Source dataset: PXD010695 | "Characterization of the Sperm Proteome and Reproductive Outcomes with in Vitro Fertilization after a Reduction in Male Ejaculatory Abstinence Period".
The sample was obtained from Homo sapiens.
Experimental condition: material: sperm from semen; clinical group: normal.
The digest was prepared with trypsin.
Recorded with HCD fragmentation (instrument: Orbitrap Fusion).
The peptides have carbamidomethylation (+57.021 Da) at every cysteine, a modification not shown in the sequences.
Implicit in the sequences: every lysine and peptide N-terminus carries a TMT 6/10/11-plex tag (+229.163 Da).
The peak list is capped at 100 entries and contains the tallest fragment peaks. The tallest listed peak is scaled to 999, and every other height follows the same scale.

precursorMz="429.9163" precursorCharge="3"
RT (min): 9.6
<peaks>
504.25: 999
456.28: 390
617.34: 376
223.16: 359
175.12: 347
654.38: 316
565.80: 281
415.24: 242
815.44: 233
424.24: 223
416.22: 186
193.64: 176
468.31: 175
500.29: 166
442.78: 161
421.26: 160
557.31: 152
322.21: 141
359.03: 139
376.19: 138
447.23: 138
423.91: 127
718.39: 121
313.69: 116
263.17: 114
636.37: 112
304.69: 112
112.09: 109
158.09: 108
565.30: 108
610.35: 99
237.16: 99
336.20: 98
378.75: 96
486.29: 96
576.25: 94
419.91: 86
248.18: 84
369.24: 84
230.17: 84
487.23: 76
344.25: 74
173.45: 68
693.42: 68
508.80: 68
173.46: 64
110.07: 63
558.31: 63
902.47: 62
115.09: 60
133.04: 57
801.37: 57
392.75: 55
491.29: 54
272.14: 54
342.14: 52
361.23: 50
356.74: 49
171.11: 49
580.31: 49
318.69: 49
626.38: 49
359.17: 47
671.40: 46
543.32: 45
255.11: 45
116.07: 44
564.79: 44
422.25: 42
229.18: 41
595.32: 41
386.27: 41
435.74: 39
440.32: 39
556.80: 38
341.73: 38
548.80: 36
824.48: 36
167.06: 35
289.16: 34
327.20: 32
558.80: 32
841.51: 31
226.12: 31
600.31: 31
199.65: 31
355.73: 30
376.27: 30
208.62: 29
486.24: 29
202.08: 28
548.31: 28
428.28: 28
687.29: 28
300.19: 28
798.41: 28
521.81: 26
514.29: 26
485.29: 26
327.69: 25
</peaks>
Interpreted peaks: y1 +R (175.12); y2 +N (289.16); y3 +S (376.19); y4 +A (447.23); y5 +G (504.25); y6 +L (617.34); y7 +T (718.39); y8 +P (815.44); y9 +S (902.47); b1 +R (386.27); b1^2+ (193.64); b2^2+ +S (237.16); b4 +PT (671.40); b4^2+ (336.20); b5^2+ +L (392.75); b6 +G (841.51); b6^2+ (421.26); b8^2+ +AS (500.29); b9^2+ +N (557.31); y1-NH3 (158.09); y2-NH3 (272.14); y3-NH3 (359.17); y5-H2O (486.24); y5-NH3 (487.23); y6-NH3 (600.31); y8-NH3 (798.41); b2-NH3 (456.28); b4-NH3 (654.38); b4-H2O^2+ (327.20); b4-NH3^2+ (327.69); b6-NH3 (824.48); b8-H2O^2+ (491.29); b9-H2O^2+ (548.31); b9-NH3^2+ (548.80); precursor-H2O^3+ (423.91); precursor-NH3^3+ (424.24); LG internal (171.11); SN internal (202.08); R-NH3 immonium (112.09); intact tag (230.17)
Plausible peptides:
1. RSPTLGASNR 99%
Modifications: only the fixed ones
Chemical formula: C50[13C]4H95N18[15N]O17
Mass error: +1.0 ppm
Bonds covered: 9 of 9
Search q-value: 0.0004
Protein: Myeloperoxidase (MPO, P05164)
Taxon: Homo sapiens
Precursor neutral mass: 1286.727 Da